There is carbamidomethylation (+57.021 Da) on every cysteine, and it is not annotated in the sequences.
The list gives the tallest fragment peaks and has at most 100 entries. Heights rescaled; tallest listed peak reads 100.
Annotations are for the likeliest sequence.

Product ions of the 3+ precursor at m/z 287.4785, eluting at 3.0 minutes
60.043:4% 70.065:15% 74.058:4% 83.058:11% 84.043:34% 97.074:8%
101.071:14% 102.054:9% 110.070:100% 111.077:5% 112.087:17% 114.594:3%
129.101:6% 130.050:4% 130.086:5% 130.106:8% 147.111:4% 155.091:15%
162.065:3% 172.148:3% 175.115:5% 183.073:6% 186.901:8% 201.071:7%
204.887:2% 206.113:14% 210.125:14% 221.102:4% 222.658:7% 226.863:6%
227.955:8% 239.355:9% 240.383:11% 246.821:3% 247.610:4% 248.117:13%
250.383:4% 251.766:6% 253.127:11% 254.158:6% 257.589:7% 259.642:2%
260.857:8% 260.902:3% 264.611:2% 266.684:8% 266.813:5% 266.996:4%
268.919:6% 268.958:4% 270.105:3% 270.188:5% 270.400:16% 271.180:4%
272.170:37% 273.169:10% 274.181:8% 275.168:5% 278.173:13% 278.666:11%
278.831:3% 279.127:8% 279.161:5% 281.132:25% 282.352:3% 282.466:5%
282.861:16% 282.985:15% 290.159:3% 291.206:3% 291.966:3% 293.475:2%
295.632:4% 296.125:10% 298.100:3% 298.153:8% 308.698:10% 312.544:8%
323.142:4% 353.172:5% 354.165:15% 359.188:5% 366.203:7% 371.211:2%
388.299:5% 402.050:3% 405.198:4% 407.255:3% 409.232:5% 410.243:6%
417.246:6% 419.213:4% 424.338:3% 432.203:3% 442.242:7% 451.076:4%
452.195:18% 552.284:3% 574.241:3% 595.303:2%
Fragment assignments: P immonium (70.065); E-H2O immonium (84.043); Q immonium (101.071); E immonium (102.054); H immonium (110.070); R-NH3 immonium (112.087); b2-H2O (248.117); y2 (272.170); y5^2 (298.153); b3 (323.142); y6-H2O^2 (353.172); y3 (409.232); b4 (452.195); y5 (595.303)
Proposed peptide: HQGEHPR
Estimated probability: 45%
Measured neutral mass: 859.414 Da

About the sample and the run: The sample originates from Homo sapiens. FFPE curls deparaffinized with heptane, proteins extracted with Qproteome FFPE kit plus sonication, urea tryptic digestion, Sep-Pak cleanup, acetyl-Lys immunoprecipitation; reversed-phase LC on Agilent 6550 Q-TOF, positive mode, data-dependent CID MS/MS for library, MS-only for quantitation. Recorded for this sample: material: kidney explant tissue (formalin-fixed paraffin-embedded); clinical group: diabetic kidney disease. Digestion protease: trypsin. Acquisition: CID on 6550 iFunnel Q-TOF LC/MS.